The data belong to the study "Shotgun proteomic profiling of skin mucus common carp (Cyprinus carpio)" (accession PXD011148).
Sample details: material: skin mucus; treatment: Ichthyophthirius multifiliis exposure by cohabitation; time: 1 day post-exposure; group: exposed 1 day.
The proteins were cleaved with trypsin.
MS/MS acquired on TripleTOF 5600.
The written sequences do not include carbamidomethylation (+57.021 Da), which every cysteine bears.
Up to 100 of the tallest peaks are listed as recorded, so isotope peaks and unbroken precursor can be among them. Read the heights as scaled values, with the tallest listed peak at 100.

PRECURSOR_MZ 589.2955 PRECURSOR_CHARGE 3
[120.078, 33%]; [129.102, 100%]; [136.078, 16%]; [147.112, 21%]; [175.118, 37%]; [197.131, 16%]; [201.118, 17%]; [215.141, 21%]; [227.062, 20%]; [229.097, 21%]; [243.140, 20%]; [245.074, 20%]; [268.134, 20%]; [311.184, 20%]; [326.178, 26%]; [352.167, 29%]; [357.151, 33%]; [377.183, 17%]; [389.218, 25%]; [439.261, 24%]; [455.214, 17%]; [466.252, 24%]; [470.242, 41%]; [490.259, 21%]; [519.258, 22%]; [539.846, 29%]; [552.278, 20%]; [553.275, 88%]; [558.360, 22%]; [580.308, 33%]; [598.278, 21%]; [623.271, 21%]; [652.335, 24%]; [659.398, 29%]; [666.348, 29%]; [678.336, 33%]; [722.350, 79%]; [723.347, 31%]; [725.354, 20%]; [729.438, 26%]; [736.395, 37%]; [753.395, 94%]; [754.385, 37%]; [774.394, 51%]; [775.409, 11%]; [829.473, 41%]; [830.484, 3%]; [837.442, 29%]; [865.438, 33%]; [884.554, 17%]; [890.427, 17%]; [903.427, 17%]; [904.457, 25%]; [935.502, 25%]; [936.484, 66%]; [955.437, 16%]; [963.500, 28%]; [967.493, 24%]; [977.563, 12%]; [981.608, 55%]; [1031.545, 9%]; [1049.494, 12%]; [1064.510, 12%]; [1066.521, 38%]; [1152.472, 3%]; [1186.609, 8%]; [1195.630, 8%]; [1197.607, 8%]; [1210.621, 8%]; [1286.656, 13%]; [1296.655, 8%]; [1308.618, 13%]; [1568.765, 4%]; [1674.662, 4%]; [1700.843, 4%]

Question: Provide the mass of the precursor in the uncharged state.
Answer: It is 1764.865 Da, since (m/z − 1.00728) × 3 gives that value.

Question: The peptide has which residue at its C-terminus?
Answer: Arginine (R)

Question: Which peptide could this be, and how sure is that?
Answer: NNQIVTEDVSLSQYR
How sure: very strong, 99%
Competing matches: none

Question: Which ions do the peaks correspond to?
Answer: 136.078 (immonium Y); 175.118 (y1); 229.097 (b2); 268.134 (y4-H2O++); 357.151 (b3); 466.252 (y3); 470.242 (b4); 552.278 (b5-NH3); 553.275 (y4); 652.335 (b6-H2O); 666.348 (y5); 753.395 (y6); 967.493 (y8); 1197.607 (y10); 1296.655 (y11)

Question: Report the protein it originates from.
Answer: Major histocompatibility complex class II integral membrane alpha chain gene (A0A8C1P719), residues 141 to 155; it is shared, with other genes numbering 6.

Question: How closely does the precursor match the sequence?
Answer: Expected m/z 589.2954; deviation +0.2 ppm.